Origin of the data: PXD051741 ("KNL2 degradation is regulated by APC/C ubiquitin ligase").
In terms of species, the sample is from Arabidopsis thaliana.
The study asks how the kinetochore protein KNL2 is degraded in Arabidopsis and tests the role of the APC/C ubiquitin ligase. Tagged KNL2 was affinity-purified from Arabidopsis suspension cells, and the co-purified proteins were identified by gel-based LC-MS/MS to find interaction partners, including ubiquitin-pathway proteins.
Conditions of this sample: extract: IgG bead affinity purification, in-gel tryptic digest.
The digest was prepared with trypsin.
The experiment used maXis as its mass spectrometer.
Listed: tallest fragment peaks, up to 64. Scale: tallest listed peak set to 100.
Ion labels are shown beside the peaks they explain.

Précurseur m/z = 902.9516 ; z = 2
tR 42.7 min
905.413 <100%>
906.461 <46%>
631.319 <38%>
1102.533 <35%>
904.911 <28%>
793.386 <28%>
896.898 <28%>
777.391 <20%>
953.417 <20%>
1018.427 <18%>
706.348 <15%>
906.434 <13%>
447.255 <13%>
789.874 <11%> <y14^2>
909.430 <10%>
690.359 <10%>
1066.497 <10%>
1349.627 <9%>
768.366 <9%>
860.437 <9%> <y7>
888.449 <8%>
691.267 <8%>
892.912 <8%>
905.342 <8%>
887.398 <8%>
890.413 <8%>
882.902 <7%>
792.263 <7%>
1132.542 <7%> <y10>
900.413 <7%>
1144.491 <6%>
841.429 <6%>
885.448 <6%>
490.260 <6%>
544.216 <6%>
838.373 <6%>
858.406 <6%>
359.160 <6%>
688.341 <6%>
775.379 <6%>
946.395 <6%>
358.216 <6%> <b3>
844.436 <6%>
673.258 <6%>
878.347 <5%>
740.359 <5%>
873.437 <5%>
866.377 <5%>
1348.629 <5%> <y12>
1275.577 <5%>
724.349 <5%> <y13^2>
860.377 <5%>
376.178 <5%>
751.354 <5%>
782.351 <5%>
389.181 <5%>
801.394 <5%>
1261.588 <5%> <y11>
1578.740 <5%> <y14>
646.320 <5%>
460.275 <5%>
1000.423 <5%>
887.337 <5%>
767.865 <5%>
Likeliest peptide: LIMVSESNAEVNEELK (90%)
Chemical formula: C76H129N19O29S | Precursor error: -2.1 ppm | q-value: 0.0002 | Neutral mass: 1803.889 Da